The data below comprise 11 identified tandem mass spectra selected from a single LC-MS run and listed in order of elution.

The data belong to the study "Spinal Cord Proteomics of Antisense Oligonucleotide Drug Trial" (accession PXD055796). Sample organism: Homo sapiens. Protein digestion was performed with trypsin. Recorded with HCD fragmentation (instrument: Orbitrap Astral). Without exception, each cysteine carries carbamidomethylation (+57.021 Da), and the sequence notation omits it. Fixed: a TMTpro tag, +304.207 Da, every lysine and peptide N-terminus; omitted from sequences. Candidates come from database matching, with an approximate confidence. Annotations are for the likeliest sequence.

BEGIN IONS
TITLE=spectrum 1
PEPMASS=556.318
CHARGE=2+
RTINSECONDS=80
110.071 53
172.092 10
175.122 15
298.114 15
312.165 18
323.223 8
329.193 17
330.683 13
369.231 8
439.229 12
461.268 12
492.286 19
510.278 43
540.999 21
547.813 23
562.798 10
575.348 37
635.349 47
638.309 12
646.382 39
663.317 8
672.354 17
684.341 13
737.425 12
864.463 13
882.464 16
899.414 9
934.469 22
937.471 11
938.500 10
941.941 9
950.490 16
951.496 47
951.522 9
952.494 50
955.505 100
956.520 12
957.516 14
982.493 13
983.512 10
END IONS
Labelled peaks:
- y1 +R, 175.122
- y3 +GP, 329.193
- b4, 575.348
- b5 +A, 646.382
- y3-NH3, 312.165
- prec-NH3 2+, 547.813
- H immonium, 110.071
First choice: GGGVAHGPR
Match probability: 95%
Modifications: only the fixed ones | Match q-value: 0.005 | Species: Homo sapiens

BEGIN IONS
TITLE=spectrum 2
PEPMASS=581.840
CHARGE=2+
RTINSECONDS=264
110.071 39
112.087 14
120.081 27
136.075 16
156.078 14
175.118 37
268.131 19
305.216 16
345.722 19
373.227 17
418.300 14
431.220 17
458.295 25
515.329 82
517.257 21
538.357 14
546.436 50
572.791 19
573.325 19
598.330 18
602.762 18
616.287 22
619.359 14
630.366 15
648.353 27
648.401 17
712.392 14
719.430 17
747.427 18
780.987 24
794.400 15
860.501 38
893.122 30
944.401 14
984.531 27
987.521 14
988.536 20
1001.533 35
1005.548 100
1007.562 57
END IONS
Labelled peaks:
- y1 +R, 175.118
- y4 +VLQ, 515.329
- y5 +D, 630.366
- b3 +VED, 648.353
- b4 +V, 747.427
- b5 +L, 860.501
- a4, 719.430
- prec-NH3 2+, 573.325
- R-NH3 immonium, 112.087
- tag ion, 305.216
First choice: VEDVLQR
Match probability: 95%
Modifications: only the fixed ones | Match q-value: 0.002

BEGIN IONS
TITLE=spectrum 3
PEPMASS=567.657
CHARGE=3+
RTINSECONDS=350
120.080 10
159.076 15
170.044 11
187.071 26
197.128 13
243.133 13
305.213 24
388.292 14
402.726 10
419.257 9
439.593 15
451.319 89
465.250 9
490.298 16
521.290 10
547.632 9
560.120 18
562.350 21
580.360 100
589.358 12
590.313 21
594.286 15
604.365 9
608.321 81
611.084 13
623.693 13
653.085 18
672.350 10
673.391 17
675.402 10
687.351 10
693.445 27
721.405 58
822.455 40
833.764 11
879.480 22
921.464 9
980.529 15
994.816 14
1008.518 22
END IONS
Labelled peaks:
- y1 +K, 451.319
- y2 +E, 580.360
- y3 +L, 693.445
- b2 +DT, 521.290
- b3 +S, 608.321
- b4 +I, 721.405
- b5 +T, 822.455
- b6 +G, 879.480
- b7 +E, 1008.518
- y2-H2O, 562.350
- b3-H2O, 590.313
- a7, 980.529
- internal-TG, 159.076
- internal-GE, 187.071
- internal-EL, 243.133
- tag ion, 305.213
First choice: DTSITGELEK
Match probability: 99%
Modifications: only the fixed ones | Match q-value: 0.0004 | Species: Homo sapiens

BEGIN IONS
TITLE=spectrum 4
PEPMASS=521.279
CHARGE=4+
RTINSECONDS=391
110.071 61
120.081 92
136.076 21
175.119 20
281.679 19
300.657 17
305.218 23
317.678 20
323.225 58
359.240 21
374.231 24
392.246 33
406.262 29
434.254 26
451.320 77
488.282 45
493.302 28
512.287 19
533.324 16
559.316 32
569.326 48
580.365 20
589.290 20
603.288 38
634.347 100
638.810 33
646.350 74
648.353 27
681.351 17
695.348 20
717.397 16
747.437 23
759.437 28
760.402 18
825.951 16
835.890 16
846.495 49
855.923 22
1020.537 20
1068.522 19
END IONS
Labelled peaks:
- y1 +R, 175.119
- y3 +AI, 359.240
- y4 +E, 488.282
- y5 +A, 559.316
- y6 +S, 646.350
- y7 +L, 759.437
- y10 +SSS, 1020.537
- b1 +S, 392.246
- b3 +QN, 634.347
- b4 +I, 747.437
- b5 +V, 846.495
First choice: SQNIVTDSSSLSAEAIR
Match probability: 99%
Modifications: only the fixed ones | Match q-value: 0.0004 | Species: Homo sapiens

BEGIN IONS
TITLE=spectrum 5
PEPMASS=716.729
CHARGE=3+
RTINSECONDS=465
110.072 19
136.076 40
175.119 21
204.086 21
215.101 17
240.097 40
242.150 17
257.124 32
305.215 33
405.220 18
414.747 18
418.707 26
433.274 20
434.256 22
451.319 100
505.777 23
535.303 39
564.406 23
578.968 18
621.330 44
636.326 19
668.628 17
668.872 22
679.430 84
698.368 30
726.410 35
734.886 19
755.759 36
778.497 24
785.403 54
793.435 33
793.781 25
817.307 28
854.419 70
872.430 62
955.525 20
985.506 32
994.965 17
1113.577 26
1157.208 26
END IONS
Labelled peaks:
- y1 +K, 451.319
- y2 +I, 564.406
- y3 +D, 679.430
- y4 +V, 778.497
- b1 +E, 434.256
- b2 +T, 535.303
- b3 +Y, 698.368
- b4 +S, 785.403
- b5 +S, 872.430
- b6 +L, 985.506
- b7 +Q, 1113.577
- b5-H2O, 854.419
- internal-VD, 215.101
- internal-LQ, 242.150
- internal-QQ, 257.124
- Y immonium, 136.076
- tag ion, 305.215
First choice: ETYSSLQQEVDIK
Match probability: 99%
Modifications: only the fixed ones | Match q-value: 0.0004 | Species: Homo sapiens

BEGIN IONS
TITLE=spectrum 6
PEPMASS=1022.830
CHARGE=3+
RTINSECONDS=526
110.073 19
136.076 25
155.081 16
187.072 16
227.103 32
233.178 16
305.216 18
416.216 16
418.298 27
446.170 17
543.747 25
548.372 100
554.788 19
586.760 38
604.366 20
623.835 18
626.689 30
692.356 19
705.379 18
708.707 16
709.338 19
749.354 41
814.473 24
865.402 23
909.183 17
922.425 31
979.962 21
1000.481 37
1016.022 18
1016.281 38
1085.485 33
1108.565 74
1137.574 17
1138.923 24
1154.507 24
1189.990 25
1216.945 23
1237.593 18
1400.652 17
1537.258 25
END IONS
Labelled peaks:
- y2 +PK, 548.372
- y7, 1108.565
- y7 2+, 554.788
- y8 +E, 1237.593
- b4, 705.379
- b5 +C, 865.402
- b6 +G, 922.425
- b7 +Y, 1085.485
- b8-H2O, 1154.507
- Y immonium, 136.076
- tag ion, 305.216
First choice: AAEECGYSVQVISMEPESCSPK
Match probability: 90%
Modifications: only the fixed ones | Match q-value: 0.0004 | Species: Homo sapiens

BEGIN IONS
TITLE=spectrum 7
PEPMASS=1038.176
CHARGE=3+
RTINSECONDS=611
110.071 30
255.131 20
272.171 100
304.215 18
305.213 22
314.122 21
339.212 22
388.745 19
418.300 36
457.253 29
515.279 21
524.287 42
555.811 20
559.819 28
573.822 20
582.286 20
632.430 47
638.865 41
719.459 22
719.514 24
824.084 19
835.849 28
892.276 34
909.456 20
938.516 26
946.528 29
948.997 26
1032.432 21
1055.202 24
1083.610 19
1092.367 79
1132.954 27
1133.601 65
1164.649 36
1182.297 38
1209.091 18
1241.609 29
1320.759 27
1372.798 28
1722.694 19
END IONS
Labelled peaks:
- y2 +PR, 272.171
- y4 +GQ, 457.253
- y9, 1032.432
- y17, 1722.694
- b1 +L, 418.300
- b3 +TL, 632.430
- b4 +S, 719.459
- b9, 1164.649
- b11-H2O, 1372.798
- tag ion, 305.213
First choice: LTLSGSDSVILGDTTTSGASDEEDGQPR
Match probability: 90%
Modifications: only the fixed ones | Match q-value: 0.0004 | Species: Homo sapiens

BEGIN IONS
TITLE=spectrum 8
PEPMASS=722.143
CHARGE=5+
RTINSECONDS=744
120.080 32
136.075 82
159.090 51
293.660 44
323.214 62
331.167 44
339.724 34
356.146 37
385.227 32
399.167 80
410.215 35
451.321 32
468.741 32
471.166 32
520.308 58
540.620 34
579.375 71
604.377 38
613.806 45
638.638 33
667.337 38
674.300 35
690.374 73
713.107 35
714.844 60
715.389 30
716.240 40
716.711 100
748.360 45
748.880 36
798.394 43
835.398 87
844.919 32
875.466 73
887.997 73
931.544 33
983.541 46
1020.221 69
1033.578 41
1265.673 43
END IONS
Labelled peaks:
- y1 +K, 451.321
- y2 +Q, 579.375
- y3 2+ +V, 339.724
- y6 +PEE, 1033.578
- b2 +SQ, 520.308
- b3 +M[Oxidation], 667.337
- Y immonium, 136.075
- W immonium, 159.090
First choice: SQM[Oxidation]YSTDYDQILPDCYSWPEEVQK
Match probability: 90%
Modifications: oxidation on M3 | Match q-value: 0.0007 | Species: Homo sapiens

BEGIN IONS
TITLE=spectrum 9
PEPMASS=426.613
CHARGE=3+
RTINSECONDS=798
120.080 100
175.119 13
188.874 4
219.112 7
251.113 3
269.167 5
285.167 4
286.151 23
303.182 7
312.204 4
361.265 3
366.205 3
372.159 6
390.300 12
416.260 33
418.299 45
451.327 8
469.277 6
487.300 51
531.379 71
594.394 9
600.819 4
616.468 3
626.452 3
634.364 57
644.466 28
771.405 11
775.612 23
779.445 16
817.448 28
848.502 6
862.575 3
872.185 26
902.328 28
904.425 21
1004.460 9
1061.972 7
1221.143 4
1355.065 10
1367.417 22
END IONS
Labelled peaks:
- y1 +R, 175.119
- y2 +Q, 303.182
- y3 +I, 416.260
- y4 +A, 487.300
- y5 +F, 634.364
- b1 +L, 418.299
- b2 +L, 531.379
- b3 +L, 644.466
- b5 +FA, 862.575
- y2-H2O, 285.167
- y2-NH3, 286.151
- b3-H2O, 626.452
- a1, 390.300
- a3, 616.468
- internal-FA, 219.112
- F immonium, 120.080
First choice: LLLFAIQR
Match probability: 99%
Modifications: only the fixed ones | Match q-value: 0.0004 | Species: Homo sapiens

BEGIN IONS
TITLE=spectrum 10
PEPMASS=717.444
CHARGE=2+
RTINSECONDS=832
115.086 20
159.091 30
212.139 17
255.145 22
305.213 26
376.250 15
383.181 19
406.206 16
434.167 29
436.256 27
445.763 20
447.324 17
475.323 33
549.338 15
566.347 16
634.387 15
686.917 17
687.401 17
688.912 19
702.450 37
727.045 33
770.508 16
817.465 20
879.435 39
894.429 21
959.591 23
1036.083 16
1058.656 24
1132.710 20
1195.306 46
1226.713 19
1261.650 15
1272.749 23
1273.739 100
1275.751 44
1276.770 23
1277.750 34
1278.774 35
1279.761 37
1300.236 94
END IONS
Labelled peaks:
- y9, 1058.656
- b1 +A, 376.250
- b2 +V, 475.323
- b4 +LN, 702.450
- y2-NH3, 255.145
- a2, 447.324
- tag ion, 305.213
First choice: AVLNLLFSPR
Match probability: 90%
Modifications: only the fixed ones | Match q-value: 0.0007 | Species: Homo sapiens

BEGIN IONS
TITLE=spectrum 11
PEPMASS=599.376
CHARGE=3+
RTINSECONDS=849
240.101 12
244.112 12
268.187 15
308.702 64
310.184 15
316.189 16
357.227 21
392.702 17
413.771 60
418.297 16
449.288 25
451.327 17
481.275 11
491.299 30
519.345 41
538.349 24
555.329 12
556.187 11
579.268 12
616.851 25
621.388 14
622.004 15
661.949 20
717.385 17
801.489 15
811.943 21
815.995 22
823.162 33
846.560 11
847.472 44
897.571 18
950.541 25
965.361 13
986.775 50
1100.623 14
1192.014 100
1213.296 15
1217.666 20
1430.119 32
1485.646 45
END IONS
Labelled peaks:
- y1 +K, 451.327
- y2 +S, 538.349
- b2 +TL, 519.345
- b6, 897.571
- y3-H2O, 621.388
First choice: TLPPLALFTSK
Match probability: 90%
Modifications: only the fixed ones | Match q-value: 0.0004 | Species: Homo sapiens